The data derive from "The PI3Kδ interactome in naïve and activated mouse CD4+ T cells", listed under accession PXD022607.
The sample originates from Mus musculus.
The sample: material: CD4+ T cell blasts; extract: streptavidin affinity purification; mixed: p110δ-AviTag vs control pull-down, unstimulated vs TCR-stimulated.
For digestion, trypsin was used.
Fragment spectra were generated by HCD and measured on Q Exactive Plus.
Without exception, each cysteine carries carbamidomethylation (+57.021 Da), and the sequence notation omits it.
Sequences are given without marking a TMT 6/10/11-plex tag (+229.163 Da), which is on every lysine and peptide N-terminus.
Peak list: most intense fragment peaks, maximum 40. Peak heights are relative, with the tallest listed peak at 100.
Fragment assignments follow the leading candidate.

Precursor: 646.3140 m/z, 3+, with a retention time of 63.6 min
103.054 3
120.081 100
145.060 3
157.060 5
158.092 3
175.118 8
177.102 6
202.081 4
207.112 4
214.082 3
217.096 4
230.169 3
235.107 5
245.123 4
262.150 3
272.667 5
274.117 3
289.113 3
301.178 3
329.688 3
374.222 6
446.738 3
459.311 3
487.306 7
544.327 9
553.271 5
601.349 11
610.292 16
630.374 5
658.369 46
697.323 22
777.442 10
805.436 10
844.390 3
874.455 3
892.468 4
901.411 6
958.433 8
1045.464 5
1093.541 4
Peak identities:
imm F	120.081
int(SG)	145.060
y1-NH3	158.092
y1	175.118
int(SGG)	202.081
int(FS-CO)	207.112
int(FS-H2O)	217.096
tag ion	230.169
int(FS)	235.107
y2-NH3	245.123
y2	262.150
int(SSGG)	289.113
b2	374.222
a3	459.311
b3	487.306
b4	544.327
y5	553.271
b5	601.349
y6	610.292
a6	630.374
b6	658.369
y7	697.323
a7	777.442
b7	805.436
y8	844.390
b8-H2O	874.455
b8	892.468
y9	901.411
y10	958.433
y11	1045.464
b11	1093.541
Best hit: GSLGGGFSSGGFSGGSFSR
ID confidence: 99%
Monoisotopic mass: 1935.9278 Da
Share of listed intensity explained: 91%
Bond coverage: 15 of 18
Protein: Keratin, type I cytoskeletal 10 (KRT10, P13645)
Location: 41-59
Observed mass: 1935.920 Da
Stretches of unproven order: G1-S2, G15-F17